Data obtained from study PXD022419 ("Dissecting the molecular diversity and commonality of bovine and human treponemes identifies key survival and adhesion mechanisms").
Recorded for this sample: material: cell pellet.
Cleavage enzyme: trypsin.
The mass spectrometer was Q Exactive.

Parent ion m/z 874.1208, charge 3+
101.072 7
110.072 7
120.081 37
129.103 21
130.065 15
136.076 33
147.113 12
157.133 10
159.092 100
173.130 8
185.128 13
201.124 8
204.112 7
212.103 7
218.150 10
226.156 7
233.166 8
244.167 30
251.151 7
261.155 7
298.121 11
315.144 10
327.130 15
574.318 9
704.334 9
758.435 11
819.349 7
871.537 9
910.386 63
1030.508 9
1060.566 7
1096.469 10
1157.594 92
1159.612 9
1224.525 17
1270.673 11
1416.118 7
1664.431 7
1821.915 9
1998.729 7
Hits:
1. SAPNDIKDTISYSIEDLALASTAPK, 0.60
2. another sequence or form, 0.40
Annotation: y1-H2O at 129.103, Imm-Y at 136.076, y1 at 147.113, y2-H2O at 226.156, y2 at 244.167, y6 at 574.318, y8 at 758.435, y9 at 871.537
Likely interfering peptide: LHQTDEGEWQLLFEDGSGAIIPLKDGNWEAK (4+), giving y2 at 218.150, b2 at 251.151, y6 at 704.334, b9 at 1096.469, y10 at 1157.594, b10 at 1224.525